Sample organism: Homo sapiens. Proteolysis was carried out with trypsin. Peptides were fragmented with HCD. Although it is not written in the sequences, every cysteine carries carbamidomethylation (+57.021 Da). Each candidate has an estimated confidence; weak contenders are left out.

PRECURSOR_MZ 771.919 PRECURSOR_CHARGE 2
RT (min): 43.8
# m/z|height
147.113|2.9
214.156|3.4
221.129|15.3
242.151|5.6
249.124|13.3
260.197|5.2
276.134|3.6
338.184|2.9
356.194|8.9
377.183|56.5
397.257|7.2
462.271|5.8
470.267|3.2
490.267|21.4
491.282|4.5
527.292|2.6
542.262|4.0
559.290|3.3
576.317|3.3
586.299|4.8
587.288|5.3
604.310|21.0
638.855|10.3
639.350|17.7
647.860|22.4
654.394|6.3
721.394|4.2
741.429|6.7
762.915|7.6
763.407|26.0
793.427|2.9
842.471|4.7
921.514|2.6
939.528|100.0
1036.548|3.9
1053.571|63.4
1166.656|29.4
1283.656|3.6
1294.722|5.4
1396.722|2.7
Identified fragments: 147.113 -> y1 +K; 260.197 -> y2 +L; 397.257 -> y3 +H; 654.394 -> y6 +GSL; 741.429 -> y7 +S; 842.471 -> y8 +T; 939.528 -> y9 +P; 470.267 -> y9²⁺; 1053.571 -> y10 +N; 527.292 -> y10²⁺; 1166.656 -> y11 +I; 1294.722 -> y12 +Q; 647.860 -> y12²⁺; 721.394 -> y13²⁺ +F; 249.124 -> b2 +TF; 377.183 -> b3 +Q; 490.267 -> b4 +I; 604.310 -> b5 +N; 1396.722 -> b13; 921.514 -> y9-H2O; 1036.548 -> y10-NH3; 638.855 -> y12-H2O²⁺; 639.350 -> y12-NH3²⁺; 586.299 -> b5-H2O; 587.288 -> b5-NH3; 221.129 -> a2; 462.271 -> a4; 576.317 -> a5; 762.915 -> p-H2O²⁺; 763.407 -> p-NH3²⁺; 214.156 -> internal QI-CO; 242.151 -> internal QI; 276.134 -> internal FQ; 338.184 -> internal SLH; 356.194 -> internal QIN
First choice: TFQINPTSGSLHLK (confidence 0.99)
Modified residues: none | Formula: C69H111N19O21 | Theoretical neutral mass: 1541.8202 Da | Protein: Protocadherin beta-7 (PCDHB7, Q9Y5E2) | Position in protein: 291-304 | Precursor neutral mass: 1541.823 Da